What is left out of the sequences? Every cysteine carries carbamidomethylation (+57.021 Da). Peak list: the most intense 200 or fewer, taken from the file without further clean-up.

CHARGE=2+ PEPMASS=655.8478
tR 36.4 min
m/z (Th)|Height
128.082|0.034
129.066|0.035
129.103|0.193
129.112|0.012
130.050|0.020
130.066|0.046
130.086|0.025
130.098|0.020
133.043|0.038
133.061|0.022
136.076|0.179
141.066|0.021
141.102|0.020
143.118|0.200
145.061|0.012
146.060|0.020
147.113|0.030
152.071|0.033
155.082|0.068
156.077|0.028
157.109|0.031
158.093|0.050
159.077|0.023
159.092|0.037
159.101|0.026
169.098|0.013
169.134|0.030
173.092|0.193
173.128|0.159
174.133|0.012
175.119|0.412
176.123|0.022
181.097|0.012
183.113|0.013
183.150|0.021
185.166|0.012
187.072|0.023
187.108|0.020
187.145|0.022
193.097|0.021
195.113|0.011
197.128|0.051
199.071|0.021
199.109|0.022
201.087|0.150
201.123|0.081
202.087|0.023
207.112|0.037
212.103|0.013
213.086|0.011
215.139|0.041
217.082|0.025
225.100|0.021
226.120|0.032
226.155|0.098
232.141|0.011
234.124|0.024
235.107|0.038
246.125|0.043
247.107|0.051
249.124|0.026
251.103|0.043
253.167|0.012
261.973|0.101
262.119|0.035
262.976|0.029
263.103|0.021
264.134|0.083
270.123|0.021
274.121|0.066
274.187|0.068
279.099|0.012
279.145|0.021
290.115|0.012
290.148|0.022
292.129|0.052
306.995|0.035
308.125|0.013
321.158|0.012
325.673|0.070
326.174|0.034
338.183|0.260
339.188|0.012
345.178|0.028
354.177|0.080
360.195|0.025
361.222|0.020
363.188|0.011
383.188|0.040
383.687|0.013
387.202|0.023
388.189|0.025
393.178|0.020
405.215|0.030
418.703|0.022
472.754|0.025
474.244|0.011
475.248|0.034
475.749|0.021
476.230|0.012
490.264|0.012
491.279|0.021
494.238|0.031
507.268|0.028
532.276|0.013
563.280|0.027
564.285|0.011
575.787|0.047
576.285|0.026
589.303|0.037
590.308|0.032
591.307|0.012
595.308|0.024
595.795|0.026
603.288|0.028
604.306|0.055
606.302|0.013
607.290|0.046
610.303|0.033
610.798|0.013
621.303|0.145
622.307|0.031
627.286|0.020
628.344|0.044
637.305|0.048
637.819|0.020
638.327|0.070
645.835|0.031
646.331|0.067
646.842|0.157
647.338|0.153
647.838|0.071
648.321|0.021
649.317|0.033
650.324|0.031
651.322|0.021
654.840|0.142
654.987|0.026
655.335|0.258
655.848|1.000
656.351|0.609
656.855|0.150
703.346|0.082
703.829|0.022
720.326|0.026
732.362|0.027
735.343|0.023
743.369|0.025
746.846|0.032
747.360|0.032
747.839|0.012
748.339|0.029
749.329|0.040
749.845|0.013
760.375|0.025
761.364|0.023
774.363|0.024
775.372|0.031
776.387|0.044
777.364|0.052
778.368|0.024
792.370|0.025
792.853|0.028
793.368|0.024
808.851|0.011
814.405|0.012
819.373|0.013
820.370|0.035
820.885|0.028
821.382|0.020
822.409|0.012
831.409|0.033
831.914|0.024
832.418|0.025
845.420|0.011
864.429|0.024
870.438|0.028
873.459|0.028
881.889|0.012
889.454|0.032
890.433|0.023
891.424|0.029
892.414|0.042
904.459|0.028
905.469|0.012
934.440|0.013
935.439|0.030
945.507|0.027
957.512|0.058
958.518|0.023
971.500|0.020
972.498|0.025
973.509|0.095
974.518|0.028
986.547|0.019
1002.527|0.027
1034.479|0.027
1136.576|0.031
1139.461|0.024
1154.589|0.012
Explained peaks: none
Top hit: unidentified

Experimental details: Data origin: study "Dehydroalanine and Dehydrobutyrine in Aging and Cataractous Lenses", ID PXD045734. The sample was sourced from Homo sapiens. Experimental condition: material: lens fiber cells; extract: urea-insoluble fraction; lens region: outer nucleus. Enzyme: trypsin. Which instrument and fragmentation? Q Exactive and HCD.